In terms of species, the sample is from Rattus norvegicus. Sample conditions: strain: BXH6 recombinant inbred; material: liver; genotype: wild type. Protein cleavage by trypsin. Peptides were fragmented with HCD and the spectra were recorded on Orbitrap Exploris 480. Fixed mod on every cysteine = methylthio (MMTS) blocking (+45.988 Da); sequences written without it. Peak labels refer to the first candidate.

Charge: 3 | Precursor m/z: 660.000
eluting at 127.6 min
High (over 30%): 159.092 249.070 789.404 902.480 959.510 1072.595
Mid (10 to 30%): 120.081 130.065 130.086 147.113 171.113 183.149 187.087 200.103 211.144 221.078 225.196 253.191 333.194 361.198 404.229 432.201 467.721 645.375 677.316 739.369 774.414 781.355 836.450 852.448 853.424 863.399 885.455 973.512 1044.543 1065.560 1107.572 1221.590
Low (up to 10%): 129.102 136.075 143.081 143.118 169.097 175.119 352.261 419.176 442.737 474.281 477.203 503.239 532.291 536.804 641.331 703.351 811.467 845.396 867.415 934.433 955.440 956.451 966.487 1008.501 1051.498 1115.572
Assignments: 147.11 is y1+ +K; 333.19 is y2+ +W; 404.23 is y3+ +A; 532.29 is y4+ +Q; 645.38 is y5+ +L; 774.41 is y6+ +E; 902.48 is y7+ +Q; 973.51 is y8+ +A; 1044.54 is y9+ +A; 1115.57 is y10+ +A; 477.20 is b4+; 677.32 is b6+ +SL; 863.40 is b7+ +W; 934.43 is b8+ +A; 129.10 is y1-H2O+; 130.09 is y1-NH3+; 885.46 is y7-NH3+; 442.74 is y7-H2O++; 845.40 is b7-H2O+; 159.09 is imm(W)
Match: TM(ox)LDSLWAAAQELQAWK (99%)
Share of listed intensity explained: 33%
Protein's organism: Rattus norvegicus
Measured neutral mass: 1976.978 Da
Stretches of unproven order: T1-D4, S5-L6
Further peaks fit a co-eluting peptide: VCIGLEWLWR, charge 2, m/z 660.84; its peaks: 175.12 is y1+; 361.20 is y2+; 419.18 is b4+; 474.28 is y3+; 789.40 is y5+; 959.51 is y7+; 1072.60 is y8+; 1221.59 is y9+